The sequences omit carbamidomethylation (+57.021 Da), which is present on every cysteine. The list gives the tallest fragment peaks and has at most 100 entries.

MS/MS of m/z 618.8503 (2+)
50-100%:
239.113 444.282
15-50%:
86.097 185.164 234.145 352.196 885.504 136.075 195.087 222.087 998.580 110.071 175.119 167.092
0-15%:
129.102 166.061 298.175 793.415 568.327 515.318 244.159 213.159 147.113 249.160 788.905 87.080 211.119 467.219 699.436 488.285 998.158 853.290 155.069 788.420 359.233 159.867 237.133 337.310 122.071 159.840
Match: THLGEALAPLSK
Confidence: very strong, 99%
Close rivals: none close
Elemental formula: C55H93N15O17
Theoretical neutral mass: 1235.6874 Da
Precursor error: -1.1 ppm
Share of listed intensity explained: 63%
Cleavages seen: 8 of 11
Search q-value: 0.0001
Protein's organism: Homo sapiens
Residues the ladder does not order: G4-E5, A6-L7, P9-L10
Assignments:
mz,ion
147.113,y1
234.145,y2
444.282,y4
515.318,y5
699.436,y7
885.504,y9
998.580,y10
568.327,y11²⁺
239.113,b2
352.196,b3
793.415,b8
129.102,y1-H2O
211.119,a2
298.175,int(PLS)
86.097,immonium L/I
110.071,immonium H

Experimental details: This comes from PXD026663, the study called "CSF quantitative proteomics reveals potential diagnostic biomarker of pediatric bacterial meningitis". Sample from Homo sapiens. The digest was prepared with trypsin. The instrument used was Q Exactive. Fragment peaks have been charge-reduced to 1+ wherever their charge could be determined.